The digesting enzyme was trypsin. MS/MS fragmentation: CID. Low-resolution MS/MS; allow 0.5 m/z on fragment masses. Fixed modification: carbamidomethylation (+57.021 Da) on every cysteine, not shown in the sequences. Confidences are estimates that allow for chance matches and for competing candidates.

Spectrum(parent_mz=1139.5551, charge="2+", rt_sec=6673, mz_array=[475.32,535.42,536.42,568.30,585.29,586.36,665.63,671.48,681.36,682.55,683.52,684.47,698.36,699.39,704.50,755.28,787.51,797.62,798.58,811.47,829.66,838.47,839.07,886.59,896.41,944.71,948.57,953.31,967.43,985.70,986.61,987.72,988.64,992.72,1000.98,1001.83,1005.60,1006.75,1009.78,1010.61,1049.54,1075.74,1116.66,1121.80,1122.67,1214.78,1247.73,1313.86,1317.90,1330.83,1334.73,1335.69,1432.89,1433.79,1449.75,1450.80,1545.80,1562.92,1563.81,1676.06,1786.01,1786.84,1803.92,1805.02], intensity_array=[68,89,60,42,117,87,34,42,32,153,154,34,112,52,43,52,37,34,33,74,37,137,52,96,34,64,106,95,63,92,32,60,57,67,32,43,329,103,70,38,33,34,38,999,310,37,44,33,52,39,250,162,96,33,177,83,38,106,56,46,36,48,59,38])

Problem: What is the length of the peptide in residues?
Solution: The peptide has 20 residues.

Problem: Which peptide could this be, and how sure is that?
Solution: EMLNDLIDSNKGPFNDNTIK (almost certain, 99%)

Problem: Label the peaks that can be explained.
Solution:
- 475.32: y4+
- 585.29: b5-H2O+
- 698.36: b6-H2O+
- 704.50: y6+
- 811.47: b7-H2O+
- 838.47: y15++
- 948.57: y8+
- 953.31: y17++
- 1005.60: y9+
- 1006.75: y9+ isotope
- 1116.66: y10-NH3+
- 1247.73: y11+
- 1330.83: b12+
- 1334.73: y12+
- 1335.69: y12+ isotope
- 1449.75: y13+
- 1450.80: y13+ isotope
- 1545.80: y14-NH3+
- 1562.92: y14+
- 1563.81: y14+ isotope
- 1676.06: y15+
- 1786.01: b16-H2O+
- 1786.84: b16-NH3+
- 1803.92: b16+
- 1805.02: b16+ isotope

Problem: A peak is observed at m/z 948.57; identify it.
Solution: m/z 948.57 is identified as y8+, representing the last 8 residues (PFNDNTIK), charge 1+.